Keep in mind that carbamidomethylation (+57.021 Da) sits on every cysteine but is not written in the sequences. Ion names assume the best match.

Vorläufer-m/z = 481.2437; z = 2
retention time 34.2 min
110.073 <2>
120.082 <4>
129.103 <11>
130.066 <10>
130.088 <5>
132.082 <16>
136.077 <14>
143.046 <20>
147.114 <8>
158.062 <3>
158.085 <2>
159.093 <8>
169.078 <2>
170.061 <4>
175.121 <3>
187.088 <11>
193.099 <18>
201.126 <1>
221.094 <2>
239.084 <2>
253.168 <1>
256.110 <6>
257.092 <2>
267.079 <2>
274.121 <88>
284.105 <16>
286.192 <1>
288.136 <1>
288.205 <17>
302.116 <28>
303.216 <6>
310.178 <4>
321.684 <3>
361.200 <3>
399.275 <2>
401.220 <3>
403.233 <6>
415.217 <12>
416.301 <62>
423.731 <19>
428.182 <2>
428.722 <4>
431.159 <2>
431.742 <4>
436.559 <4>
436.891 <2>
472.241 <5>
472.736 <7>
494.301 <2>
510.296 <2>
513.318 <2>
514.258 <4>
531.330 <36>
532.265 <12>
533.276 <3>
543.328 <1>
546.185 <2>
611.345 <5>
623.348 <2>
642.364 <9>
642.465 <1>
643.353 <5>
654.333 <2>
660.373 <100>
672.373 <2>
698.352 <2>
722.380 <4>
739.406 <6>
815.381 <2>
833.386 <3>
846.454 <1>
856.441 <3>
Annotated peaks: 147.11: y1+ +K, 303.22: y2+ +R, 416.30: y3+ +I, 531.33: y4+ +D, 660.37: y5+ +E, 846.45: y6+ +W, 423.73: y6++, 302.12: b2+ +DW, 431.16: b3+ +E, 546.19: b4+ +D, 815.38: b6+ +IR, 129.10: y1-H2O+, 130.09: y1-NH3+, 286.19: y2-NH3+, 399.28: y3-NH3+, 513.32: y4-H2O+, 642.36: y5-H2O+, 321.68: y5-H2O++, 415.22: y6-NH3++, 284.11: b2-H2O+, 274.12: a2+, 472.24: precursor-H2O++, 472.74: precursor-NH3++, 159.09: W immonium
Rank 1: DWEDIRK (99%)
Mods: none; Formula: C42H64N12O14; Bonds covered: 6 of 6; Organism: Homo sapiens; Residues whose order the peaks leave open: none

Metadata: Taxonomy: Homo sapiens. Proteolytic enzyme: trypsin. Method used for fragmentation: HCD.